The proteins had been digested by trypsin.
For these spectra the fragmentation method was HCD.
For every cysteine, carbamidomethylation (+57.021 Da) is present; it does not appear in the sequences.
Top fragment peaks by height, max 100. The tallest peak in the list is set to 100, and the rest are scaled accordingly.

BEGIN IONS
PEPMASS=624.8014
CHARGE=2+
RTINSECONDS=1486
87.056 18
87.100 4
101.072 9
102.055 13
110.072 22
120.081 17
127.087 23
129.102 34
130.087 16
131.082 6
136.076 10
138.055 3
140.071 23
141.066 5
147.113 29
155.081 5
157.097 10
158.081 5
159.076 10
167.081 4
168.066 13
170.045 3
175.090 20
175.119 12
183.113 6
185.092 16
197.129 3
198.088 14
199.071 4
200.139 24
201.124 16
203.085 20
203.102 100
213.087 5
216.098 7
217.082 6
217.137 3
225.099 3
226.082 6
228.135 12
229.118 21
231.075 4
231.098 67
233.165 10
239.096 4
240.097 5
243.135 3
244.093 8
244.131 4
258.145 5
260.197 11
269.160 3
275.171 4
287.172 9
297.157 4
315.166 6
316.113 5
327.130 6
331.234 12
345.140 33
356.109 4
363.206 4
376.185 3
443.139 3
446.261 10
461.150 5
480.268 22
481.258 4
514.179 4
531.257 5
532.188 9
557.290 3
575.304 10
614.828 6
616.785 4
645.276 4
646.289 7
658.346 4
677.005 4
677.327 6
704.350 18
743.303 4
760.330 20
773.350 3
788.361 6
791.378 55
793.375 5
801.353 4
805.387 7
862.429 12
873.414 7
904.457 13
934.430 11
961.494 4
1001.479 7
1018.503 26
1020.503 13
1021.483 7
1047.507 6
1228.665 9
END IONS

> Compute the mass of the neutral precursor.
A neutral mass of 1247.588 Da follows from (m/z − 1.00728) × 2.

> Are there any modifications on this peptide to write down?
Nope.

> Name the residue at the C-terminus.
It is lysine (K).

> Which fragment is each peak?
147.11 y1 +K; 260.20 y2 +L; 331.23 y3 +A; 446.26 y4 +D; 575.30 y5 +E; 704.35 y6 +E; 791.38 y7 +S; 904.46 y8 +L; 1018.50 y9 +N; 231.10 b2 +TE; 345.14 b3 +N; 129.10 y1-H2O; 130.09 y1-NH3; 557.29 y5-H2O; 1001.48 y9-NH3; 213.09 b2-H2O; 327.13 b3-H2O; 203.10 a2; 297.16 internal NLS-H2O; 315.17 internal NLS; 316.11 internal EDA; 461.15 internal SEED; 87.06 immonium N; 102.06 immonium E

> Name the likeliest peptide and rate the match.
- TENLSEEDALK, probability 0.99
Likely also present: VEFINDQNNR (2+, m/z 624.80): 175.12 y1; 229.12 b2; 376.19 b3; 646.29 y5; 760.33 y6; 873.41 y7